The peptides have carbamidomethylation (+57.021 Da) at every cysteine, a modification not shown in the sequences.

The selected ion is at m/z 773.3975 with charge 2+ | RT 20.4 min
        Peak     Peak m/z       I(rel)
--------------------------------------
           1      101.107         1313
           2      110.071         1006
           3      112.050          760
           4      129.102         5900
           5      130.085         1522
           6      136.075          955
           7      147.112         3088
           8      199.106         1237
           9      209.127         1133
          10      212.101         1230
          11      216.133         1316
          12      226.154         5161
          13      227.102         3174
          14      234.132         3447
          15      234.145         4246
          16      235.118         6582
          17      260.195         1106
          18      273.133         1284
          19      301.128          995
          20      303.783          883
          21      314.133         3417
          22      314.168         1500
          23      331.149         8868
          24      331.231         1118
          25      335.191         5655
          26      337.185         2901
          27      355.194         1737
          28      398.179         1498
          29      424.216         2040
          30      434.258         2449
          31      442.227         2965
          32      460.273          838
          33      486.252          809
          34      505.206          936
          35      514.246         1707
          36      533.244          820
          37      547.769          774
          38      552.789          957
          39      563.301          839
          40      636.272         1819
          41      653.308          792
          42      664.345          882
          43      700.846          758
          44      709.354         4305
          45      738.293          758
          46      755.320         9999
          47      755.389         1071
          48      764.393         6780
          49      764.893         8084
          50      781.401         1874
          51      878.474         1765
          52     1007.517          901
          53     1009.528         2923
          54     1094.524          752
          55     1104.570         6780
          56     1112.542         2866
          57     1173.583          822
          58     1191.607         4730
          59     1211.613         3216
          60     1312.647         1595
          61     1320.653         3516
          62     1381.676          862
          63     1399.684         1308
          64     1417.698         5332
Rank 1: KPESPEITTEVTSK - confident, 99%
Chemical formula: C66H112N16O26
Calculated monoisotopic mass: 1544.7934 Da
Matched intensity: 67%
Bond coverage: 13 of 13
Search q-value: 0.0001
From protein: Protein disulfide-isomerase (LOC116295368, A0A6P8I2E5)
Observed mass: 1544.780 Da
Labelled peaks: 101.107 a(1) | 129.102 y(1)-H2O | 130.085 y(1)-NH3 | 147.112 y(1) | 199.106 internal PE-CO | 209.127 b(2)-NH3 | 216.133 y(2)-H2O | 226.154 b(2) | 227.102 internal PE | 234.145 y(2) | 314.133 internal PES | 335.191 y(3) | 337.185 b(3)-H2O | 355.194 b(3) | 424.216 b(4)-H2O | 434.258 y(4) | 442.227 b(4) | 547.769 b(10)-H2O 2+ | 552.789 y(10) 2+ | 563.301 y(5) | 653.308 internal PESPEI | 664.345 y(6) | 700.846 y(13)-NH3 2+ | 709.354 y(13) 2+ | 764.393 p-H2O 2+ | 764.893 p-NH3 2+ | 781.401 b(7) | 878.474 y(8) | 1007.517 y(9) | 1094.524 b(10)-H2O | 1104.570 y(10) | 1112.542 b(10) | 1173.583 y(11)-H2O | 1191.607 y(11) | 1211.613 b(11) | 1312.647 b(12) | 1320.653 y(12) | 1381.676 b(13)-H2O | 1399.684 b(13) | 1417.698 y(13)

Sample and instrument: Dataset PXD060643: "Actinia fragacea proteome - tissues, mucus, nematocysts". The sample was obtained from Actinia fragacea. Sample details: extract: SDT buffer protein extract, trypsin digest. Protease used: trypsin. Spectra were recorded on Q Exactive HF using HCD fragmentation.